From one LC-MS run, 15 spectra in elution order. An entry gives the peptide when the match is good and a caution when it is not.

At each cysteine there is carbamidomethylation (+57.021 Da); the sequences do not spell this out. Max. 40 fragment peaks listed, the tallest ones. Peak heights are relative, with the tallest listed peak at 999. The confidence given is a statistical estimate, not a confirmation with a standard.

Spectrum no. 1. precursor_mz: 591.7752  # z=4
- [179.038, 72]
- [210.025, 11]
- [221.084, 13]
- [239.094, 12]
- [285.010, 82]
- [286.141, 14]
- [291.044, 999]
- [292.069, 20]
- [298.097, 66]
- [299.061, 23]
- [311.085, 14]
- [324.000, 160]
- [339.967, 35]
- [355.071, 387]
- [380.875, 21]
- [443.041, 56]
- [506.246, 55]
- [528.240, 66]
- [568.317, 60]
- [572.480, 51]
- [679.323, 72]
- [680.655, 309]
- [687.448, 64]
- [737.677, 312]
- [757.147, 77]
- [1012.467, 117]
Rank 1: none found

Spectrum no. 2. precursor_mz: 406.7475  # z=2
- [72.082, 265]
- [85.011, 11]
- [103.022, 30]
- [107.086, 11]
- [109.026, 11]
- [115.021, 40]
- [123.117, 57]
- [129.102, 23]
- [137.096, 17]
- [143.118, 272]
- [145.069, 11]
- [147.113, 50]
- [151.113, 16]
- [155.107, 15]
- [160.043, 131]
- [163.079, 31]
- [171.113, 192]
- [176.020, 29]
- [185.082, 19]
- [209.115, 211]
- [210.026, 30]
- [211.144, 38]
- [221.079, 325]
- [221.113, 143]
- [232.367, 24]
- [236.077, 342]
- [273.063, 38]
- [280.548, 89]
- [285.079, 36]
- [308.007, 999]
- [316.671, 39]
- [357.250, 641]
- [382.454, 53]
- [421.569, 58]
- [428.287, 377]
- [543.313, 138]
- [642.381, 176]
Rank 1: VAVDAPLK
Est. probability: 0.85
Alternatives: none close
Molecular formula: C37H65N9O11; Explained intensity: 44%; Cleavages seen: 5 of 7
Marked peaks: 72.082 = imm(V), 129.102 = y1-H2O+, 143.118 = a2+, 147.113 = y1+, 171.113 = b2+, 211.144 = internal PL, 357.250 = y3+, 428.287 = y4+, 543.313 = y5+, 642.381 = y6+

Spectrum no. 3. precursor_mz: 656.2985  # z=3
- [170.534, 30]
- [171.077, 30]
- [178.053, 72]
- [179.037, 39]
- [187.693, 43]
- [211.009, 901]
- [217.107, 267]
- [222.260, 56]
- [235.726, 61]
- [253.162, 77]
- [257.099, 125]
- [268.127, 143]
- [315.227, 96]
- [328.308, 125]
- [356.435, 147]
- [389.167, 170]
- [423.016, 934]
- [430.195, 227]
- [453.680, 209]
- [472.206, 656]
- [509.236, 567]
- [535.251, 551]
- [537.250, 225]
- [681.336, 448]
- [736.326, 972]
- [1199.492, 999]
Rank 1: unassigned

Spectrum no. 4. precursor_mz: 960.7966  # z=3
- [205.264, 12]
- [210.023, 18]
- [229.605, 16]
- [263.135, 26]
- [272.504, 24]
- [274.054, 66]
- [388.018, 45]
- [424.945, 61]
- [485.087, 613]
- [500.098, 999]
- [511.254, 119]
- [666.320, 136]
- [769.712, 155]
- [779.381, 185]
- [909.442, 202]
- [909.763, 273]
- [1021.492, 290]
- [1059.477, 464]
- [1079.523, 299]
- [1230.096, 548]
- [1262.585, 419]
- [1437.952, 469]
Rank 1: no confident match

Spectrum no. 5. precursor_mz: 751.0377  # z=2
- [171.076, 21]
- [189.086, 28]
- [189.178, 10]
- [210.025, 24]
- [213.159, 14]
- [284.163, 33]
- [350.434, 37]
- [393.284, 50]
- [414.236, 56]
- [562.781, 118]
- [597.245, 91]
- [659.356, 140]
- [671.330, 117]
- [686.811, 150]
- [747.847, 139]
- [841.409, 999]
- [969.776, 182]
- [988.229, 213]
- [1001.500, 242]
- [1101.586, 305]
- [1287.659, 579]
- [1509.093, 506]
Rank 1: none found

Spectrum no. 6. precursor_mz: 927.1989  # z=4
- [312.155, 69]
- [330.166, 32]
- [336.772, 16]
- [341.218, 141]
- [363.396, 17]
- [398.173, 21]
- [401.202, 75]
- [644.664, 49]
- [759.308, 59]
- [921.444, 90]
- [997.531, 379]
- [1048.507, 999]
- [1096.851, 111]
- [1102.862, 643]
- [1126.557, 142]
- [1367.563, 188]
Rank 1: DTLAYGTSAQTDHTATAPLAGAAAEGHEPAGGTTTAPPK
Est. probability: 0.60
Alternatives: none close
Marked peaks: 312.155 = b3-H2O+, 330.166 = b3+, 341.218 = y3+, 401.202 = b4+, 997.531 = y11+

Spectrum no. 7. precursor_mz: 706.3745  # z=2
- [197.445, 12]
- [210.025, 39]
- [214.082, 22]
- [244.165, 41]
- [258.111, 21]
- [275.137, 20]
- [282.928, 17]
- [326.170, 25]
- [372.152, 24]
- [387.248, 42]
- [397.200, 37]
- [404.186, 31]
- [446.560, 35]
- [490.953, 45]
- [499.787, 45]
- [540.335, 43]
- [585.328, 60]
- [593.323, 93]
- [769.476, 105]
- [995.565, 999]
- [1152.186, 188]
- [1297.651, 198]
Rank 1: no reliable match

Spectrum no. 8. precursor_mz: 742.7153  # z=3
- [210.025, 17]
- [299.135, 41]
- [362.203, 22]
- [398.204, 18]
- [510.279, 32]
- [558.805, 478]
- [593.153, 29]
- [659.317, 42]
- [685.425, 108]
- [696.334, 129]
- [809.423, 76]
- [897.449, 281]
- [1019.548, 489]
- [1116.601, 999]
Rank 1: not identified

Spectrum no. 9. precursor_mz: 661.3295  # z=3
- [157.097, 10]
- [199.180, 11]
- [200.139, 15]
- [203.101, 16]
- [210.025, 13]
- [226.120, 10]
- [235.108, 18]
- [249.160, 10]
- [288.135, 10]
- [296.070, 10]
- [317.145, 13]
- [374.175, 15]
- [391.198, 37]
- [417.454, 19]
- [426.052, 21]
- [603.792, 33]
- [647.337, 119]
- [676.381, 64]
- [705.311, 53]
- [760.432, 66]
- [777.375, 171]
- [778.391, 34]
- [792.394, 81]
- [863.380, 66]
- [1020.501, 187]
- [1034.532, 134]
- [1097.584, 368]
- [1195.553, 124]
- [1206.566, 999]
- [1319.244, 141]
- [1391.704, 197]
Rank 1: no confident match

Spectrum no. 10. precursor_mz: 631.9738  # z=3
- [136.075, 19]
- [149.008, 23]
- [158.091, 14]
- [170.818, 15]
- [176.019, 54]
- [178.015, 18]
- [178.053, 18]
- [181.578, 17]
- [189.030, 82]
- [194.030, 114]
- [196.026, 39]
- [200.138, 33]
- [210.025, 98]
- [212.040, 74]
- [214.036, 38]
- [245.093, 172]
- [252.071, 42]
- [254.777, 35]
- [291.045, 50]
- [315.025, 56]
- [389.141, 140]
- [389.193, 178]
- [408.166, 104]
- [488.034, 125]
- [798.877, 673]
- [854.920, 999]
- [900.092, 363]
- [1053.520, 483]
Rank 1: unassigned

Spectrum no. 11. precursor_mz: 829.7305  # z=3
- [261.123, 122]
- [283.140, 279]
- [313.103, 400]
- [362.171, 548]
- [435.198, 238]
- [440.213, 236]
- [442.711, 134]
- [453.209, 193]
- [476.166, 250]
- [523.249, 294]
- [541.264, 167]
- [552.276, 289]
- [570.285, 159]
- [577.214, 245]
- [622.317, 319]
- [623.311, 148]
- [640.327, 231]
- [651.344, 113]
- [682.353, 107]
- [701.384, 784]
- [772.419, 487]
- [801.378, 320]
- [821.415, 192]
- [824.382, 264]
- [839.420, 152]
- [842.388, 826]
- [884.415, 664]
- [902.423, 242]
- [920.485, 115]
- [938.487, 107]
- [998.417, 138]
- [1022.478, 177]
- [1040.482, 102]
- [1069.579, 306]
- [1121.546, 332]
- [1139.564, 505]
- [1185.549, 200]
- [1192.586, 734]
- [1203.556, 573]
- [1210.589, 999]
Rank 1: unidentified

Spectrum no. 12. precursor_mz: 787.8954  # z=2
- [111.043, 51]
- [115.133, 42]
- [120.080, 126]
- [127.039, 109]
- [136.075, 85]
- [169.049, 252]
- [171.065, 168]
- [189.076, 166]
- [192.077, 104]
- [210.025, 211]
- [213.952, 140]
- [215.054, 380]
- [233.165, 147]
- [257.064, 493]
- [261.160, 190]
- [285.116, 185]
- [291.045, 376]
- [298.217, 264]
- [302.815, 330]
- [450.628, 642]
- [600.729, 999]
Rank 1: unknown

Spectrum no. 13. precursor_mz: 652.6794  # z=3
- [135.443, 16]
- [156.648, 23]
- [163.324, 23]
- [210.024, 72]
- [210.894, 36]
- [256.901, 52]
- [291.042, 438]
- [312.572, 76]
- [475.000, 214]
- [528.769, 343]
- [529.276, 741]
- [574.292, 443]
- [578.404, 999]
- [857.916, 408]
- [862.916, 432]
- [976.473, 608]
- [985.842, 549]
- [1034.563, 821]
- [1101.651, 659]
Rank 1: not identified

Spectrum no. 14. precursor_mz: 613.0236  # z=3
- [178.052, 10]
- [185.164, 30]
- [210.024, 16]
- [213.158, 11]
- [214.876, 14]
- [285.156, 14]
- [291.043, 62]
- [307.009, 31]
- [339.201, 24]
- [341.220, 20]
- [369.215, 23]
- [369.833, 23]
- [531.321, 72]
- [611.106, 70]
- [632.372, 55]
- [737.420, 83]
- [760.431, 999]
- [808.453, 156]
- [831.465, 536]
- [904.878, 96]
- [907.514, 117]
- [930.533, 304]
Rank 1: VLADAPVAAVVAGATSAVVR
Est. probability: 0.90
Alternatives: none close
Molecular formula: C81H141N23O25; Explained intensity: 87%; Cleavages seen: 8 of 19
Marked peaks: 185.164 = a2+, 213.158 = b2+, 339.201 = internal APVA, 341.220 = internal VAAV, 531.321 = y5+, 632.372 = y6+, 737.420 = b8+, 760.431 = y8+, 808.453 = b9+, 831.465 = y9+, 907.514 = b10+, 930.533 = y10+

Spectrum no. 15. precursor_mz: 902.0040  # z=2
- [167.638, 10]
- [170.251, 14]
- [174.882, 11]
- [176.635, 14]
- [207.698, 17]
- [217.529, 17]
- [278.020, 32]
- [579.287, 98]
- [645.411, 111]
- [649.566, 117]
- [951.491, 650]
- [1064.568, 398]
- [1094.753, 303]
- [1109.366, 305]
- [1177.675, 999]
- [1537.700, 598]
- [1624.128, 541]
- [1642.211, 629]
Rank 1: IAGPSSLIIFGVTGDLSR
Est. probability: 0.60
Alternatives: none close
Marked peaks: 951.491 = y9+, 1064.568 = y10+, 1177.675 = y11+

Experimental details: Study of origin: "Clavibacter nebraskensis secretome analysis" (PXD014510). Sample species: Clavibacter nebraskensis NCPPB 2581. Secretomes of a highly aggressive and a weakly aggressive Clavibacter nebraskensis strain were compared after growth in host (corn) and non-host (tomato) xylem sap. The design crosses two strains with two xylem sap media, with biological replicates, analysed by bottom-up proteomics. Recorded for this sample: material: bacterial secretome; strain: DOAB232 (weakly aggressive); medium: tomato xylem sap (non-host). The proteins were cleaved with trypsin. Mass spectrometer used: Q Exactive.